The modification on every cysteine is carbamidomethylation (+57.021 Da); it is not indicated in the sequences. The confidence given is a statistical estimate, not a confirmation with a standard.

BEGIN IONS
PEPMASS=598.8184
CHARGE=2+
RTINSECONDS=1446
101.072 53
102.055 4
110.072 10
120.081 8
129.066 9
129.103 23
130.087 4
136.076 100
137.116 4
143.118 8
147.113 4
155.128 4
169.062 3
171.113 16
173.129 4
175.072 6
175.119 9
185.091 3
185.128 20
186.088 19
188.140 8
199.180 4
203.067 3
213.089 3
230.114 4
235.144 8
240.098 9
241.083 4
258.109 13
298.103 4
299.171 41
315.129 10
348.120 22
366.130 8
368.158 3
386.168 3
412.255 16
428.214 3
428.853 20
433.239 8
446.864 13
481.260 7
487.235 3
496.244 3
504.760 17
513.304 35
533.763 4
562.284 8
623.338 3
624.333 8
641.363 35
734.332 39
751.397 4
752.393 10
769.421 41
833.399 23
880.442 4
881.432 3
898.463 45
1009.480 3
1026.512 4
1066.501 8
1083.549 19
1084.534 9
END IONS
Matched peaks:
m/z 185.128: y1
m/z 412.255: y3
m/z 513.304: y4
m/z 641.363: y5
m/z 769.421: y6
m/z 1026.512: y8
m/z 1083.549: y9
m/z 171.113: b2
m/z 299.171: b3
m/z 428.214: b4
m/z 898.463: b8
m/z 624.333: y5-17
m/z 752.393: y6-17
m/z 504.760: y8-18^2
m/z 1066.501: y9-17
m/z 533.763: y9-17^2
m/z 880.442: b8-18
m/z 881.432: b8-17
m/z 143.118: a2
m/z 186.088: int. GQ
m/z 230.114: int. QT
m/z 240.098: int. QE-18
m/z 258.109: int. QE
m/z 315.129: int. GQE
m/z 368.158: int. QEQ-18
m/z 386.168: int. QEQ
m/z 101.072: imm(Q)
m/z 102.055: imm(E)
Ranking:
1) LGQEQQTLNR[+10.0083] - 0.99
Modifications: a heavy SILAC label on R10
Chemical formula: C42[13C]6H83N13[15N]4O18
Monoisotopic mass: 1195.6185 Da
From protein: Cingulin (CGN, Q9P2M7)
Measured neutral mass: 1195.622 Da

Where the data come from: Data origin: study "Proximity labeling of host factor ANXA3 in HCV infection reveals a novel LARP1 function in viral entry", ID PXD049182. The sample: organism: Homo sapiens; hepatitis C virus; strain: Huh7.5; material: cell lysate streptavidin pull-down; extract: biotinylated proteins, streptavidin enrichment, in-gel trypsin digest. enzyme=trypsin. The peptide ions were fragmented by HCD; the mass spectrometer was Q Exactive.